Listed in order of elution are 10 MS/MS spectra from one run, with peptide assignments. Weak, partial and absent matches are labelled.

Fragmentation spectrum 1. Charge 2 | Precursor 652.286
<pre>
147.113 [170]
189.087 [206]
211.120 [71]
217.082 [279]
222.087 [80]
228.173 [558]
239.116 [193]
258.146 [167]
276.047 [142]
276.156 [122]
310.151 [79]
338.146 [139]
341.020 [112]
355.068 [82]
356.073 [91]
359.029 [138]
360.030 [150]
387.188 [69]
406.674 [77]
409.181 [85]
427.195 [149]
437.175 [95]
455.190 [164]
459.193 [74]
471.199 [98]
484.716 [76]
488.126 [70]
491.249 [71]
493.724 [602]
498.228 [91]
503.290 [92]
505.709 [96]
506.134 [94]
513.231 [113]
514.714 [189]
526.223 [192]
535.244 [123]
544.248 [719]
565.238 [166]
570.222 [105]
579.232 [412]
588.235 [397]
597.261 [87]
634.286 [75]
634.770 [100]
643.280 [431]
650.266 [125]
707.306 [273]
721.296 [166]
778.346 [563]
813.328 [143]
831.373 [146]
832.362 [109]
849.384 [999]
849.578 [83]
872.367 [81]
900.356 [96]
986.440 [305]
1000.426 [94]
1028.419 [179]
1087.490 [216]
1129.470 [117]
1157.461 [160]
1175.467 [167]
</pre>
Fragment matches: nothing assigned
Best match: no reliable match

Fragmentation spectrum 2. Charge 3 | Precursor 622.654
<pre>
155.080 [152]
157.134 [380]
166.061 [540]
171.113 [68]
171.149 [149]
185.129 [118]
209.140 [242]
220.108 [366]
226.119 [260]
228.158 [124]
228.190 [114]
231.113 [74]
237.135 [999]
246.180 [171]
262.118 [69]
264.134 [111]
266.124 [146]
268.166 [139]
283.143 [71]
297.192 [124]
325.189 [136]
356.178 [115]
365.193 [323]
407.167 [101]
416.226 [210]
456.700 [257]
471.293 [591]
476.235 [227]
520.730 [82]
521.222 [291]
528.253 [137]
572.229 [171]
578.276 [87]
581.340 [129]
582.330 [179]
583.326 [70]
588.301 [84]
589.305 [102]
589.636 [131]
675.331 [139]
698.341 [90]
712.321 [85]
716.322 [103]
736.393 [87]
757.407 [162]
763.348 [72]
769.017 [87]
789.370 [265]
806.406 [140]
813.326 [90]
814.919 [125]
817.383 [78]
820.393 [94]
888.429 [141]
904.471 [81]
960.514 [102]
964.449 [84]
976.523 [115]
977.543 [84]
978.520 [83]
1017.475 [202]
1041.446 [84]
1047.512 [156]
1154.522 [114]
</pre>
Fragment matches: 237.135 -> b2; 471.293 -> y5; 365.193 -> b3; 521.222 -> b8(2+); 789.370 -> b6; 226.119 -> internal PGA; 209.140 -> a2; 582.330 -> y6-NH3; 246.180 -> y2; 888.429 -> b7; 806.406 -> y14-H2O(2+); 675.331 -> b5; 528.253 -> b4; 325.189 -> internal PGAV; 589.636 -> y15(3+); 1154.522 -> b9; 960.514 -> y9-H2O; 698.341 -> b11(2+); 1041.446 -> b8; 978.520 -> y9
Best match: VHQYFNVELIQPGAVK and an aluminium ion in place of three protons (+23.958 Da), position not fixed by the fragments
Estimated confidence: strong

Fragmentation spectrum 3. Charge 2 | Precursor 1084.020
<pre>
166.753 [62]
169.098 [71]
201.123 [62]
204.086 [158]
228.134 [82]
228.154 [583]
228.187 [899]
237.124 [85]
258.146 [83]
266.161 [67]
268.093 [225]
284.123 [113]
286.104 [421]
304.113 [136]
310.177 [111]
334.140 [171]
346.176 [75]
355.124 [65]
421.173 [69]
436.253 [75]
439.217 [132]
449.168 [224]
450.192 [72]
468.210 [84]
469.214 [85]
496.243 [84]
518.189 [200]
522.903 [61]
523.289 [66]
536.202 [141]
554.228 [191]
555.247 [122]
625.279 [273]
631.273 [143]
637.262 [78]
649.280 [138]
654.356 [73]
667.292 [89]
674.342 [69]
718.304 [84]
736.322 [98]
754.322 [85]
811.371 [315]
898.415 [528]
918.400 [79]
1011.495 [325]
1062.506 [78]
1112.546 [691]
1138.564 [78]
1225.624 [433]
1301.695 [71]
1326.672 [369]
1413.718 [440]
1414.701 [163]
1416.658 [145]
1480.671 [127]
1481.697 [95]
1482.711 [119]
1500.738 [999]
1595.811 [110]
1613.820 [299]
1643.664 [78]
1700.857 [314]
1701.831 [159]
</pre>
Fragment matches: 1500.738 -> y13; 1112.546 -> y9; 898.415 -> y7; 1413.718 -> y12; 1225.624 -> y10; 286.104 -> b3-H2O; 1326.672 -> y11; 1011.495 -> y8; 811.371 -> y6; 1700.857 -> y15; 625.279 -> y5; 449.168 -> b4-H2O; 536.202 -> b5-H2O; 649.280 -> b6-H2O; 304.113 -> b3; 439.217 -> y3; 1482.711 -> y13-H2O; 736.322 -> b7-H2O; 667.292 -> b6; 754.322 -> b7; 258.146 -> y2-H2O; 201.123 -> internal SL
Best match: DSTYSLSSTLTLSK(+58.01)ADYEK
Estimated confidence: moderate

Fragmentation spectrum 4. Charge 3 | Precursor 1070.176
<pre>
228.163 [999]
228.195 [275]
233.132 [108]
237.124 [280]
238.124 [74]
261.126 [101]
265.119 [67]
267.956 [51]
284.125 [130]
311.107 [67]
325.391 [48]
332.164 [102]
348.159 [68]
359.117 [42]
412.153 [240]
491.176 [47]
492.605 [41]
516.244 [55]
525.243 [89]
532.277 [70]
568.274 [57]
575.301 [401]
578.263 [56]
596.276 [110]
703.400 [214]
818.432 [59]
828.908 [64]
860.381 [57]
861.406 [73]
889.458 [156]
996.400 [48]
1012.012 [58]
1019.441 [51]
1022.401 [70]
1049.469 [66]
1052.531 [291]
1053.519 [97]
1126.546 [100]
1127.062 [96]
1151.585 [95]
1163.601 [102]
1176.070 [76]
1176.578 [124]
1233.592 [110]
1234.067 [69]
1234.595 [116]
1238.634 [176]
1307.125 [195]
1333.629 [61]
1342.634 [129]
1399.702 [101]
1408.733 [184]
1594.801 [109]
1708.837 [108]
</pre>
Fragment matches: 575.301 -> y5; 1052.531 -> y9; 237.124 -> a2; 412.153 -> b3; 703.400 -> y6; 1307.125 -> y22(2+); 1408.733 -> y13; 1238.634 -> y11; 889.458 -> y8; 1342.634 -> y23(2+); 1176.578 -> y20(2+)+i; 1233.592 -> y21(2+); 596.276 -> b5; 1594.801 -> y14; 233.132 -> internal M(+15.99)L-CO; 1708.837 -> y15; 332.164 -> internal M(+15.99)LA; 261.126 -> internal M(+15.99)L; 1126.546 -> y19(2+); 1151.585 -> y10; 525.243 -> b4; 1176.070 -> y20(2+); 532.277 -> b5-CH4SO; 311.107 -> internal YM(+15.99); 265.119 -> b2; 1333.629 -> y23-H2O(2+); 818.432 -> y7; 1012.012 -> y17(2+); 578.263 -> b5-H2O; 359.117 -> internal NDE
Best match: TYM(+15.99)LAFDVNDEK(+57.02)NWGLSVYADKPETTK
Estimated confidence: moderate
Could also be: TYM(+15.99)LAFDVNDE(+57.02)KNWGLSVYADKPETTK [very weak]
Too few site-determining ions to place the modification firmly.

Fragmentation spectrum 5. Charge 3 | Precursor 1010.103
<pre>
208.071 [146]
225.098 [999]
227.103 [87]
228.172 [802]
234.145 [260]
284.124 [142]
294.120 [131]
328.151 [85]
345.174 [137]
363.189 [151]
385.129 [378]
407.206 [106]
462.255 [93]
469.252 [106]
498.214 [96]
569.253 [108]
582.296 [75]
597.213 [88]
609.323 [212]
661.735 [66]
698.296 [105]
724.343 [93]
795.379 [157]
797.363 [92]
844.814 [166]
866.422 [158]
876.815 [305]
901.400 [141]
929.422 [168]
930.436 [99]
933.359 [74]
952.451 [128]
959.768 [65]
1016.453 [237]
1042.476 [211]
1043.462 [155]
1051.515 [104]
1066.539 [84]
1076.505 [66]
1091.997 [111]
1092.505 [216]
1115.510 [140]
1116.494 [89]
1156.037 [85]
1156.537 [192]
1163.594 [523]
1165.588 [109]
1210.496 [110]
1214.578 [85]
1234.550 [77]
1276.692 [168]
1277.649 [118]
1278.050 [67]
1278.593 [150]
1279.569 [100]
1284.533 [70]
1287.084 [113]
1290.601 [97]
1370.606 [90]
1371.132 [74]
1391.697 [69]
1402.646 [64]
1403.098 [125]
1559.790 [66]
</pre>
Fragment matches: 225.098 -> b2; 1163.594 -> y11; 385.129 -> b3; 876.815 -> b15(2+); 234.145 -> y2; 609.323 -> y5; 1276.692 -> y12; 866.422 -> y8; 795.379 -> y7; 363.189 -> y3; 284.124 -> internal PAD; 345.174 -> y3-H2O; 1210.496 -> b22(2+); 569.253 -> b5; 698.296 -> b6; 498.214 -> b4; 724.343 -> y6; 462.255 -> y4; 797.363 -> b7; 1116.494 -> y20(2+); 597.213 -> b10(2+); 1066.539 -> y10; 582.296 -> y11(2+); 933.359 -> b16(2+); 1391.697 -> y13; 1559.790 -> y15; 661.735 -> b11(2+)
Best match: SHC(+57.02)IAEVENDEM(+15.99)PADLPSLAADFVESK with a potassium ion in place of a proton (+37.956 Da) (unlocalised)
Estimated confidence: strong

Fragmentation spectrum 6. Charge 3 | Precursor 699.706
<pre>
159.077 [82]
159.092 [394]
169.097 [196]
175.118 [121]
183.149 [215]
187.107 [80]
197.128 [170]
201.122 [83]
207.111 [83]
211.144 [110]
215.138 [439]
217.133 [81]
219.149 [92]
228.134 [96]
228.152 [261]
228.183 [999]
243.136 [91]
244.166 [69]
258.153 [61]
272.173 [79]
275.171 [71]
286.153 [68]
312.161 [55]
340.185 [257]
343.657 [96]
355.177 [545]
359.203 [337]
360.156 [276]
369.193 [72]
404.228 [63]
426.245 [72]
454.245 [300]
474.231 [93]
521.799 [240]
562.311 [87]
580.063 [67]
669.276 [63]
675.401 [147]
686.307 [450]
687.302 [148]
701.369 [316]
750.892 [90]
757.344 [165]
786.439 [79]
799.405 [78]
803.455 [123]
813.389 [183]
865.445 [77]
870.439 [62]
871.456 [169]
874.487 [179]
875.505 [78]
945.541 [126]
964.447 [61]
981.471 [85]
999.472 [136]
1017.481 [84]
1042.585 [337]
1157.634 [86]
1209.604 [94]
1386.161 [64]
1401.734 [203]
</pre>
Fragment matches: 355.177 -> internal PAW; 215.138 -> a2; 159.092 -> imm. W; 1042.585 -> y9; 701.369 -> y12(2+); 454.245 -> internal PAWV; 360.156 -> internal PFD; 340.185 -> b3; 521.799 -> y9(2+); 1401.734 -> y12; 874.487 -> y7; 675.401 -> y5; 945.541 -> y8; 803.455 -> y6; 243.136 -> b2; 750.892 -> y13(2+); 562.311 -> y4; 1157.634 -> y10; 786.439 -> y6-NH3; 275.171 -> y2
Best match: EIPAWVPFDPAAQITK(+58.01)QK
Estimated confidence: moderate

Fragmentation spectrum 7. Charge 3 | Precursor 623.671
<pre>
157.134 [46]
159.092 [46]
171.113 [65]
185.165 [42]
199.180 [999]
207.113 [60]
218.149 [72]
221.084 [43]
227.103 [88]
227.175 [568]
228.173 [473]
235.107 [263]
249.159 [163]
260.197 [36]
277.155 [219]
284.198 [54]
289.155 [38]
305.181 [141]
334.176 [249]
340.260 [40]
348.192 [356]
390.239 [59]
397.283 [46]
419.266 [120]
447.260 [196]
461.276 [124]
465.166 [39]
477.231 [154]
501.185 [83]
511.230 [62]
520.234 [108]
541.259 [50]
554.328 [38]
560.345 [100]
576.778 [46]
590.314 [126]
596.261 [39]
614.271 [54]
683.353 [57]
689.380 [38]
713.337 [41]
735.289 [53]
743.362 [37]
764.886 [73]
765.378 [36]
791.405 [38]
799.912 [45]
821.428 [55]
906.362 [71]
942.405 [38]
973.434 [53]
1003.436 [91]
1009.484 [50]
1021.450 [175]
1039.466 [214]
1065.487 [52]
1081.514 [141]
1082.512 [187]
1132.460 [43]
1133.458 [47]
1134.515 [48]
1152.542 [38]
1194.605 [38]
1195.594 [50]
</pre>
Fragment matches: 199.180 -> a2; 227.175 -> b2; 348.192 -> internal IYA; 334.176 -> internal YAV; 447.260 -> internal IYAV; 477.231 -> y5; 305.181 -> y3; 590.314 -> y6; 461.276 -> internal LIYA; 218.149 -> y2; 390.239 -> internal LIY; 284.198 -> internal AVL; 1065.487 -> y11-H2O; 340.260 -> b3; 689.380 -> y7; 765.378 -> y15(2+)
Best match: LLIYAVLPTGDVIGDSAK with an aluminium ion in place of three protons (+23.958 Da); the site is not settled
Estimated confidence: weak

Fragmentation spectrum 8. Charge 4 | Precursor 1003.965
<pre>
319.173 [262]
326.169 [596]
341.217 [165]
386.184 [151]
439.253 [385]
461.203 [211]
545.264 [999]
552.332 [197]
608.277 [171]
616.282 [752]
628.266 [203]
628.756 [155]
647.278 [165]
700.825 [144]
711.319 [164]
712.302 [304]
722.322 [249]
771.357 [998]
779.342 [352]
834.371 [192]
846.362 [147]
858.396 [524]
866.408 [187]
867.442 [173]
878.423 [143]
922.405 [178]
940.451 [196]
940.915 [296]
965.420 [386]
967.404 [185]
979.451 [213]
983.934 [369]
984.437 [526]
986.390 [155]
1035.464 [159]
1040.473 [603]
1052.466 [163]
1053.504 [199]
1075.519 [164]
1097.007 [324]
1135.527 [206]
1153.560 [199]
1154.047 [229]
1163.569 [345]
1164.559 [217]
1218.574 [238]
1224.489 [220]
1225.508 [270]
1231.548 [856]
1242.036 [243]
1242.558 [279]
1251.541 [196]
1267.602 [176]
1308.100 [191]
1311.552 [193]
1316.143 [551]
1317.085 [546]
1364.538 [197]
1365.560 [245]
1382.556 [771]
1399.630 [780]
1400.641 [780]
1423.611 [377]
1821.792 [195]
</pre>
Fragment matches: 545.264 -> y5; 771.357 -> y7; 1231.548 -> y11; 1400.641 -> y13+i; 1399.630 -> y13; 1382.556 -> b13; 616.282 -> y11(2+); 1040.473 -> y19(2+); 326.169 -> internal PVE; 1316.143 -> y24(2+); 984.437 -> y18(2+)+i; 858.396 -> y8; 965.420 -> b8; 439.253 -> internal PVEL; 983.934 -> y18(2+); 779.342 -> b7; 1097.007 -> y20(2+); 1242.558 -> b23-NH3(2+); 319.173 -> y3; 722.322 -> b6; 1365.560 -> b13-NH3; 1242.036 -> b23-H2O(2+); 1224.489 -> b11; 461.203 -> internal PEFS; 1153.560 -> y21(2+); 1364.538 -> b13-H2O; 1311.552 -> b12; 1267.602 -> y23(2+); 608.277 -> b5; 647.278 -> b12-H2O(2+); 1052.466 -> b9; 386.184 -> y7(2+)
Best match: LHDNQNGWSGDSAPVELILSDETLPAPEFSPEPESGR, carrying a sodium ion in place of a proton (+21.982 Da) at an undetermined site
Estimated confidence: strong

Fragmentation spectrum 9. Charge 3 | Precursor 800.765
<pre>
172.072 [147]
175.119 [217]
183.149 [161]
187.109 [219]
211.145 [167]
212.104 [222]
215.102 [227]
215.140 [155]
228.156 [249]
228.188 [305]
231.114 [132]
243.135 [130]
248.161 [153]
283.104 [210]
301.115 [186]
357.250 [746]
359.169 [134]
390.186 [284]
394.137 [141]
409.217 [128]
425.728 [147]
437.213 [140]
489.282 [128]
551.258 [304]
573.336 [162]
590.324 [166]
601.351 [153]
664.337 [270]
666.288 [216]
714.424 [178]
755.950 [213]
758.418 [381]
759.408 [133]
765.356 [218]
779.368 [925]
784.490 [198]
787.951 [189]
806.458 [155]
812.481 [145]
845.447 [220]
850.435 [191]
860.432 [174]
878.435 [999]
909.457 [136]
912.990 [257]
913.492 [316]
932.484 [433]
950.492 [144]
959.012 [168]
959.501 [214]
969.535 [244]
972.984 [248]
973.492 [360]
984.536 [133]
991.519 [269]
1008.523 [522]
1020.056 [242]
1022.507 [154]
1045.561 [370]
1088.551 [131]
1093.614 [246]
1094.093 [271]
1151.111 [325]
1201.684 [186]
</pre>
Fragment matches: 357.250 -> y3; 973.492 -> b17(2+)+i; 1151.111 -> y20(2+); 913.492 -> y16(2+)+i; 912.990 -> y16(2+); 972.984 -> b17(2+); 969.535 -> y17(2+); 1020.056 -> y18(2+); 215.102 -> b2; 187.109 -> a2; 784.490 -> y7; 1022.507 -> b18(2+)
Best match: VDFTLSSERDFALLSLQVPLK + a sodium ion in place of a proton (+21.982 Da) (site open)
Estimated confidence: weak

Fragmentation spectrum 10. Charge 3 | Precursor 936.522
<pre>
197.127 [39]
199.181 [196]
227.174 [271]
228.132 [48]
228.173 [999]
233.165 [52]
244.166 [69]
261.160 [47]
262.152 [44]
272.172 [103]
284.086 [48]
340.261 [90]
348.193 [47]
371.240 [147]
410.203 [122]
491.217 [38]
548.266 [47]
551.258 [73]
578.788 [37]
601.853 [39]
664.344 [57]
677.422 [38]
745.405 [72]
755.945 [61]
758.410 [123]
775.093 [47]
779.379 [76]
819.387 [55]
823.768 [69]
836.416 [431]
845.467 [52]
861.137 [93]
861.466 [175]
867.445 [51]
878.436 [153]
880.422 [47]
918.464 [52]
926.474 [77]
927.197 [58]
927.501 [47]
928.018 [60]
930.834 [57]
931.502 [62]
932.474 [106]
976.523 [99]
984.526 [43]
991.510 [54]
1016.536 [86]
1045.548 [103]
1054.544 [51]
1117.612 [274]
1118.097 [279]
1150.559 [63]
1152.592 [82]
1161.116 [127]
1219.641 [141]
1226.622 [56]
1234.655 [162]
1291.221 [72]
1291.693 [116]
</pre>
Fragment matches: 1117.612 -> y21(2+); 227.174 -> b2; 199.181 -> a2; 861.466 -> y24(3+)+i; 1234.655 -> y23(2+); 371.240 -> y3; 1161.116 -> y22(2+); 272.172 -> y2; 861.137 -> y24(3+); 340.261 -> b3; 1152.592 -> y22-NH3(2+); 930.834 -> precursor-NH3(3+); 348.193 -> internal LFS
Best match: LLLFSPSVVHLGVPLSVGVQLQDVPR and a calcium ion in place of two protons (+37.947 Da), position not fixed by the fragments
Estimated confidence: weak

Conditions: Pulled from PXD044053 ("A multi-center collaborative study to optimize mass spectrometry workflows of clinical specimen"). This sample is of Homo sapiens origin. Digest: trypsin. Note that fragmentation was by HCD.